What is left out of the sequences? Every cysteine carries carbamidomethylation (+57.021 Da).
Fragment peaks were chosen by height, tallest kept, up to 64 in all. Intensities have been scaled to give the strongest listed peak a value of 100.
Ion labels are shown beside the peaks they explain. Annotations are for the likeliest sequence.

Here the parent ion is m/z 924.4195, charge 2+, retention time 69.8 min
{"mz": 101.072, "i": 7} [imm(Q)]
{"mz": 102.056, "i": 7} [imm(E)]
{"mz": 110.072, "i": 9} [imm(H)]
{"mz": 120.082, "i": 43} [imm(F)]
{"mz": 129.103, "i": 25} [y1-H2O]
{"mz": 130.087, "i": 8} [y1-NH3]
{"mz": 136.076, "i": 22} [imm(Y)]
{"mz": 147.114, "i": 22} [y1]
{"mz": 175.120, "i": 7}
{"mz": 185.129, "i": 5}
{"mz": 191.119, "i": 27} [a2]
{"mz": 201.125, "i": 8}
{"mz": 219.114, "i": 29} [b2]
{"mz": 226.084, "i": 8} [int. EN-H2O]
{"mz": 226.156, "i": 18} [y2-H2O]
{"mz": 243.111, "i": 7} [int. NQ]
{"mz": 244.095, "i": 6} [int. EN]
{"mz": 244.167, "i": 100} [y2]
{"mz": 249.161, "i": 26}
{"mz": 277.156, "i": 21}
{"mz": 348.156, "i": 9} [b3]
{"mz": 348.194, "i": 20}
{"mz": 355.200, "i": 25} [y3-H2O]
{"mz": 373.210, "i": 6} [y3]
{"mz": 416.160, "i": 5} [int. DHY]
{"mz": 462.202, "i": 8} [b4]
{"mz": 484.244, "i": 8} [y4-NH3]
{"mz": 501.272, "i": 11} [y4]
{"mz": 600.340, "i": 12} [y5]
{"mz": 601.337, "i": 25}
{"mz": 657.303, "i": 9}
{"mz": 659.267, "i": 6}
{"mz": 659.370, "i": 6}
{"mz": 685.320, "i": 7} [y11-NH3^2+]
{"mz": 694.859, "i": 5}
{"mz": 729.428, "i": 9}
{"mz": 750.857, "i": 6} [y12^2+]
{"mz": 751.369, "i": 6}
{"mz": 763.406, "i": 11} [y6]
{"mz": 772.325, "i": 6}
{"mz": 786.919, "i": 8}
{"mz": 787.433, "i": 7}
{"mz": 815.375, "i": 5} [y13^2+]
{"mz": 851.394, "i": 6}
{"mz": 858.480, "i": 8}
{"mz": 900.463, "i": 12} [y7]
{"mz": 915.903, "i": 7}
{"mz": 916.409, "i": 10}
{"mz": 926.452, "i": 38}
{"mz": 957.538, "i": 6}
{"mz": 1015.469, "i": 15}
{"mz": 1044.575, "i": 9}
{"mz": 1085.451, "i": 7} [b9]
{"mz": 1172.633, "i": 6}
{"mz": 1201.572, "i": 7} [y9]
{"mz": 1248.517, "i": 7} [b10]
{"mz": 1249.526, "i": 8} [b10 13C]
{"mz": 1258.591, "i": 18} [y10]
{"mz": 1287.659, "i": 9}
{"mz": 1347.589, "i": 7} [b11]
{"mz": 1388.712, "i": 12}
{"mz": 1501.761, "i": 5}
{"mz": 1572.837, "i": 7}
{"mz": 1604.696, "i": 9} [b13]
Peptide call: FAENQGWDHYVQEPK
Match confidence: highly likely, 90%
PTMs: none
Mass error: -1.6 ppm
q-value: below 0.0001
Measured neutral mass: 1846.824 Da
Probably mixed in: YIALTDQSVEKPESLR (2+), giving y1 175.120, b2 277.156, b3 348.194, y5 601.337, y6 729.428, y7 858.480, y8 957.538, y9 1044.575, y10 1172.633, y11 1287.659, y12 1388.712, y14 1572.837

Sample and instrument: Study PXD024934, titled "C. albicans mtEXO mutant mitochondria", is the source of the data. Taxon: Candida albicans. Isolated mitochondria; filter-aided sample preparation with trypsin digestion on 30 kDa spin filters; LC-MS/MS on an LTQ Orbitrap Elite. Proteolysis: trypsin. Acquisition: HCD on LTQ Orbitrap Elite.